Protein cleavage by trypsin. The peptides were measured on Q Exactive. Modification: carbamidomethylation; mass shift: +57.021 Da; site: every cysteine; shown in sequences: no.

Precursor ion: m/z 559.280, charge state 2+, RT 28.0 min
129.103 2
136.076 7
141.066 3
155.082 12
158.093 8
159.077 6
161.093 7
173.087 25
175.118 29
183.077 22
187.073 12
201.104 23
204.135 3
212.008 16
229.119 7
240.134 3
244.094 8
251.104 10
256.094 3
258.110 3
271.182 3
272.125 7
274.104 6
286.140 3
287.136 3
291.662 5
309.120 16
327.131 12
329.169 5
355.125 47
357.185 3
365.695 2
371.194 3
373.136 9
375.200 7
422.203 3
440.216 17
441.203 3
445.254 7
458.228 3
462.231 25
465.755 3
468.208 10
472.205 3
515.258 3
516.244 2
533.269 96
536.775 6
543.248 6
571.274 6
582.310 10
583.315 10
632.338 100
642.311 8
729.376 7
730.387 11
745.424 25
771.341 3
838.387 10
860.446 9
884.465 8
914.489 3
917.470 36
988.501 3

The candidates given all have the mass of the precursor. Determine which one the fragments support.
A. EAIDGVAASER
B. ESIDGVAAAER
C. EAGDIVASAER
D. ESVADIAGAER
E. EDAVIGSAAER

EAGDIVASAER, option C.

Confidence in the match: 99%
Explained peaks: y1 (175.12); y3 (375.20); y4 (462.23); y5 (533.27); y6 (632.34); y7 (745.42); y8 (860.45); y9 (917.47); y10 (988.50); b3 (258.11); b4 (373.14); y1-NH3 (158.09); y2-NH3 (287.14); y3-H2O (357.19); y5-H2O (515.26); y5-NH3 (516.24); b2-H2O (183.08); b4-H2O (355.13); b5-H2O (468.21); internal-AS-H2O (141.07); internal-AS (159.08); internal-DI (229.12); internal-AGD (244.09); internal-GDI (286.14)